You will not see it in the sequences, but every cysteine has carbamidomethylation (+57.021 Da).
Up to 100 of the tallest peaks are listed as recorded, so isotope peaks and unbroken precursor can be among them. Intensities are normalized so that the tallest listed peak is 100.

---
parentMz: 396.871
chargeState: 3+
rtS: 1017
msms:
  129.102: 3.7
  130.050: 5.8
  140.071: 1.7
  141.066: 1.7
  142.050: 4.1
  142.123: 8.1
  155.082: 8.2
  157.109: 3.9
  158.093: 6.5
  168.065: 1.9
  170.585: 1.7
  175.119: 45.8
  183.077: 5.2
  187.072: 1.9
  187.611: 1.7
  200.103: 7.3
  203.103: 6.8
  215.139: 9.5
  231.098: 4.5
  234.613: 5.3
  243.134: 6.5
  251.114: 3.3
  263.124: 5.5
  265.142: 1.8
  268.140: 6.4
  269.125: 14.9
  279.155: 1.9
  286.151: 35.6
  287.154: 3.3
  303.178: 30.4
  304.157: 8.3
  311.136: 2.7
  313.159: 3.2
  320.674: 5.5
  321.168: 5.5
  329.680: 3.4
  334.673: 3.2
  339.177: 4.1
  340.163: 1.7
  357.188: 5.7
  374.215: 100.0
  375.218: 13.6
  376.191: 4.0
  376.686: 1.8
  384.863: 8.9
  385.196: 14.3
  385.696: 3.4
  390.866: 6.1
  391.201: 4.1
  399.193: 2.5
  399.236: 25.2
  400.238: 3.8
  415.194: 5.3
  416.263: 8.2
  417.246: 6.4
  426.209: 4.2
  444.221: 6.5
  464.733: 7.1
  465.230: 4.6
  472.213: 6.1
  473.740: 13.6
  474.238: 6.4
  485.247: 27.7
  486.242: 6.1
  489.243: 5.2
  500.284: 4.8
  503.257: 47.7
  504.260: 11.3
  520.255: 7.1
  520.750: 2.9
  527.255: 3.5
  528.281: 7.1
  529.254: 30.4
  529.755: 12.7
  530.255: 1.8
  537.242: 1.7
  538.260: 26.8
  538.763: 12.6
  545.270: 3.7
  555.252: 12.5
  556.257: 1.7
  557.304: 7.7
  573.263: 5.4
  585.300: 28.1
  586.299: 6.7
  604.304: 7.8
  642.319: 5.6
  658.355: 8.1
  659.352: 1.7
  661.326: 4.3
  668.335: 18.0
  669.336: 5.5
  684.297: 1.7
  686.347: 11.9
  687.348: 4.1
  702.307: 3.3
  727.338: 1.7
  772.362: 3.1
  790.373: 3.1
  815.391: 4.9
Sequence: LERQ[+0.9840]GTEAQR, 99%
Calculated monoisotopic mass: 1187.5895 Da
Matched intensity: 75%
From protein: Filensin (BFSP1, Q12934)
Order not fixed by the main ion series: none
Interpreted peaks:
m/z 175.119: y_1
m/z 303.178: y_2
m/z 374.215: y_3
m/z 187.611: y_3 2+
m/z 503.257: y_4
m/z 604.304: y_5
m/z 661.326: y_6
m/z 790.373: y_7
m/z 473.740: y_8 2+
m/z 538.260: y_9 2+
m/z 243.134: b_2
m/z 399.236: b_3
m/z 528.281: b_4
m/z 585.300: b_5
m/z 686.347: b_6
m/z 815.391: b_7
m/z 157.109: y_1-H2O
m/z 158.093: y_1-NH3
m/z 286.151: y_2-NH3
m/z 357.188: y_3-NH3
m/z 485.247: y_4-H2O
m/z 772.362: y_7-H2O
m/z 464.733: y_8-H2O 2+
m/z 529.254: y_9-H2O 2+
m/z 668.335: b_6-H2O
m/z 334.673: b_6-H2O 2+
m/z 399.193: b_7-H2O 2+
m/z 215.139: a_2
m/z 500.284: a_4
m/z 557.304: a_5
m/z 658.355: a_6
m/z 390.866: precursor-H2O 3+
m/z 187.072: Q[+0.9840]G internal
m/z 200.103: AQ internal
m/z 203.103: TE-CO internal
m/z 231.098: TE internal
m/z 415.194: ERQ[+0.9840] internal
m/z 444.221: RQ[+0.9840]GT internal
m/z 472.213: ERQ[+0.9840]G internal
m/z 287.154: y_2-NH3 M+1
m/z 375.218: y_3 M+1
m/z 391.201: precursor-H2O 3+ M+1
m/z 400.238: b_3 M+1
m/z 465.230: y_8-H2O 2+ M+1
m/z 474.238: y_8 2+ M+1
m/z 504.260: y_4 M+1
m/z 529.755: y_9-H2O 2+ M+1
m/z 530.255: y_9-H2O 2+ M+2
m/z 538.763: y_9 2+ M+1
m/z 586.299: b_5 M+1
m/z 659.352: a_6 M+1
m/z 669.336: b_6-H2O M+1
m/z 687.348: b_6 M+1

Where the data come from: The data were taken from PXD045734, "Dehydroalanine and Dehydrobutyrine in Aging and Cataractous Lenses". Sample origin: Homo sapiens. The proteins were cleaved with trypsin. Spectra were acquired by HCD fragmentation; the instrument was Q Exactive.